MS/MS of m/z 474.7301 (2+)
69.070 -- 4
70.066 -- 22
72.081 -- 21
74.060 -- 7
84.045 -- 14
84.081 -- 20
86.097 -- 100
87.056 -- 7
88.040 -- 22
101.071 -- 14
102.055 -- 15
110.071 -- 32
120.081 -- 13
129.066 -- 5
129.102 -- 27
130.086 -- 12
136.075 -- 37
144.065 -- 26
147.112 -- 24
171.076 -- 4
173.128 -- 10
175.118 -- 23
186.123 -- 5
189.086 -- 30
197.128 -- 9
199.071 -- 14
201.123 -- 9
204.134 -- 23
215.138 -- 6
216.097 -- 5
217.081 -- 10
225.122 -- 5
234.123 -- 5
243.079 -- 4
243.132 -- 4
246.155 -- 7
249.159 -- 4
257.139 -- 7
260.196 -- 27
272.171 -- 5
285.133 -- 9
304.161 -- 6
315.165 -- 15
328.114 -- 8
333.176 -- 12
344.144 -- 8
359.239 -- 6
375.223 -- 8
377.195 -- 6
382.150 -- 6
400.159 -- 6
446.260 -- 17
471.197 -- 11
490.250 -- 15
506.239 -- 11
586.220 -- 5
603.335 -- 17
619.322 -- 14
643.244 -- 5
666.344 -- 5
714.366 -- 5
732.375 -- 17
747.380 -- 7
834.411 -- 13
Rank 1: DTEIDDLK - firm, 99%
Mods: none; Chemical formula: C39H65N9O18; Backbone bonds with an ion: 6 of 7; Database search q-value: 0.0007; Protein: Syntaphilin (Snph, Q80U23); Location: 104-111; Protein's organism: Mus musculus; Observed mass: 947.446 Da
Peak assignments: y1 = 147.11, y2 = 260.20, y3 = 375.22, y4 = 490.25, y5 = 603.34, y6 = 732.38, b2 = 217.08, y1-H2O = 129.10, y1-NH3 = 130.09, y6-H2O = 714.37, b2-H2O = 199.07, b3-H2O = 328.11, a1 = 88.04, a2 = 189.09, int. IDD = 344.14, imm(T) = 74.06, imm(E-H2O) = 84.05, imm(K-NH3) = 84.08, imm(L/I) = 86.10, imm(E) = 102.06
Likely also present: HFDADGNGYIEGK (3+, m/z 474.88): y2 = 204.13, b2 = 285.13, y3 = 333.18, b3 = 400.16, y4 = 446.26, b4 = 471.20, b5 = 586.22, b6 = 643.24, y6 = 666.34

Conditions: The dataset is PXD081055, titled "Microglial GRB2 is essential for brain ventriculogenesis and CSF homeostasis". The analysed material came from Mus musculus. Sample conditions: material: whole brain; genotype: wild type (Grb2 fl/fl control). The digest was prepared with trypsin. The mass spectrometer used was Q Exactive Plus, with HCD as the fragmentation method.